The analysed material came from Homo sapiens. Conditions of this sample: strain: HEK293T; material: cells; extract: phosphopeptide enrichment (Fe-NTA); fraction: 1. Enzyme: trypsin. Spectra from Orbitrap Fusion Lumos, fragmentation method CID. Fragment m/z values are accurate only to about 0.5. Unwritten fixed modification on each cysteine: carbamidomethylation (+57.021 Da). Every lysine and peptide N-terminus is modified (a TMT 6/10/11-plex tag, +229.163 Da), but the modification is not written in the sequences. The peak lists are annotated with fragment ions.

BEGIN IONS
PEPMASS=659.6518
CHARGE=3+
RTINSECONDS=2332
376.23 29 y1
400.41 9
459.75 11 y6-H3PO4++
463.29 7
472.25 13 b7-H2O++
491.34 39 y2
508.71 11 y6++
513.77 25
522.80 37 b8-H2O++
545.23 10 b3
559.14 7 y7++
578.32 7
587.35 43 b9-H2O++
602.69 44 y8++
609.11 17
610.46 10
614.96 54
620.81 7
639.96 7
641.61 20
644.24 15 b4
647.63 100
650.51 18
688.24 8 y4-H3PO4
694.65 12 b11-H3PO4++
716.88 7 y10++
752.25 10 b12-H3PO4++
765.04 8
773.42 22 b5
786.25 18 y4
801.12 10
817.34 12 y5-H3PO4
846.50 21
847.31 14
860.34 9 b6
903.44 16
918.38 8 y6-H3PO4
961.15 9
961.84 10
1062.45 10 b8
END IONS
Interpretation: SEVVESTTES(ph)QDK (75%) or SEVVESTT(ph)ESQDK (15%)
The site of the modification is ambiguous.
Protein match: Telomere-associated protein RIF1 (RIF1, Q5UIP0)
Location: 1422-1434
Observed mass: 1975.934 Da